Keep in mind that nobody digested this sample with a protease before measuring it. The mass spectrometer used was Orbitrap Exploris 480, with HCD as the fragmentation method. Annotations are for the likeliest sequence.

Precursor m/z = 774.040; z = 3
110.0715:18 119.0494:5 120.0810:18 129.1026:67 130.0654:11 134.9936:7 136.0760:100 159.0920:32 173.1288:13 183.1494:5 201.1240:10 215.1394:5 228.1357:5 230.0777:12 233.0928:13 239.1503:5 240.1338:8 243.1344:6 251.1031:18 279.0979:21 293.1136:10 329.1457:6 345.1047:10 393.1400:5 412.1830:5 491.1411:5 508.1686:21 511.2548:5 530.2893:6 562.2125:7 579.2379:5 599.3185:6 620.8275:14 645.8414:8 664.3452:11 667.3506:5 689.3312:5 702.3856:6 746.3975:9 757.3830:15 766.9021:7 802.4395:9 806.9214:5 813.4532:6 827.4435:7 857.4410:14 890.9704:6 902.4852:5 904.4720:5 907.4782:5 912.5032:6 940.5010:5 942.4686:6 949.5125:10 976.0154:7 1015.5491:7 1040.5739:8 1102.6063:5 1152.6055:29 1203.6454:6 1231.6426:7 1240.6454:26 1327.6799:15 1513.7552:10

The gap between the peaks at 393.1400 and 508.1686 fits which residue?
It works out to 115.0286, which fits aspartate (D) (residue mass 115.0269).

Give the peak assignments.
110.0715 [immonium H], 136.0760 [immonium Y], 159.0920 [immonium W], 173.1288 [internal VT-CO], 201.1240 [internal VT], 215.1394 [internal IE-CO], 230.0777 [internal DN], 243.1344 [internal IE], 251.1031 [a2], 279.0979 [b2], 293.1136 [y2-H2O], 329.1457 [internal NDV], 345.1047 [internal DND], 393.1400 [b3], 491.1411 [b4-NH3], 508.1686 [b4], 620.8275 [y10²⁺], 664.3452 [y11²⁺], 689.3312 [y5], 757.3830 [y12²⁺], 806.9214 [y13²⁺], 857.4410 [y14²⁺], 940.5010 [y7-H2O], 1240.6454 [y10], 1327.6799 [y11], 1513.7552 [y12]

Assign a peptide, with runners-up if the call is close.
YDNDVTVWSPQGRIHQIEY
P(correct): 99%

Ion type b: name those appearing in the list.
b2, b3 and b4.

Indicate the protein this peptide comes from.
Proteasome subunit alpha type-1 (PSMA1, P25786, Homo sapiens), residues 6 to 24.

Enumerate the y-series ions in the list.
y5, y10, y11, y12, y13 and y14.